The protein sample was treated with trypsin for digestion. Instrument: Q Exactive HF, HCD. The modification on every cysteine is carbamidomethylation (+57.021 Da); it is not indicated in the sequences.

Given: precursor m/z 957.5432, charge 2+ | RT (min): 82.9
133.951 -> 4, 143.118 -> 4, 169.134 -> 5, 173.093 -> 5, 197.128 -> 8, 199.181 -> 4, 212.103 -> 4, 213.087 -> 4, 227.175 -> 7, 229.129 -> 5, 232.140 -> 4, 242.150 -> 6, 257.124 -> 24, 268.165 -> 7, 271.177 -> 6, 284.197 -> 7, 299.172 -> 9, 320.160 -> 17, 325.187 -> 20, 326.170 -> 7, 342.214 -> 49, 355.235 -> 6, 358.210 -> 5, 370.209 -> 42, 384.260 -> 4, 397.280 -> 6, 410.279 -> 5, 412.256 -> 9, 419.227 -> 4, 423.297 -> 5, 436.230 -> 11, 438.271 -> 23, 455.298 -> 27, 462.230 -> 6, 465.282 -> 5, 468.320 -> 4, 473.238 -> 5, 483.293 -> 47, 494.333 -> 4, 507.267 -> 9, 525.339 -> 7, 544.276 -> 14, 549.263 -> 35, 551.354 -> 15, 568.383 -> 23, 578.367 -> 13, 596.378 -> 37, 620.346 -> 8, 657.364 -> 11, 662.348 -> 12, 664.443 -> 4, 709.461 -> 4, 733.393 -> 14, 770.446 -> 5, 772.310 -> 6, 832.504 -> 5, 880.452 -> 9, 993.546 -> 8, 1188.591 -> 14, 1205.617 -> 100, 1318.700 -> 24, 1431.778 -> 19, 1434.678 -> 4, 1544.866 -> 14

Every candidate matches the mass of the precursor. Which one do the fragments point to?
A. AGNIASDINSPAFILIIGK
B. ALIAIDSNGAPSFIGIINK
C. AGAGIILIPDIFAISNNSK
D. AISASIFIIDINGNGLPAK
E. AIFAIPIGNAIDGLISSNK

Option C. The counts of b and y ions that match are 0 for A, 0 for B, 14 for C, 0 for D and 0 for E.

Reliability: confident
Fragment annotation: {"1205.617": "y11", "342.214": "a5", "483.293": "b6", "370.209": "b5", "596.378": "b7", "549.263": "y5", "455.298": "a6", "1318.700": "y12", "257.124": "b4", "568.383": "a7", "1431.778": "y13", "544.276": "internal PDIFA", "1544.866": "y14", "1188.591": "y11-NH3", "578.367": "b7-H2O", "662.348": "y6", "657.364": "internal PDIFAI", "880.452": "y8", "299.172": "internal GAGI", "993.546": "y9", "227.175": "internal II", "284.197": "internal GII", "326.170": "internal IPD", "397.280": "internal GIIL", "462.230": "y4", "355.235": "internal AGII", "242.150": "internal AGI", "465.282": "b6-H2O", "229.129": "a4", "473.238": "internal PDIF", "709.461": "b8", "419.227": "internal FAIS", "213.087": "internal PD", "199.181": "internal II-CO"}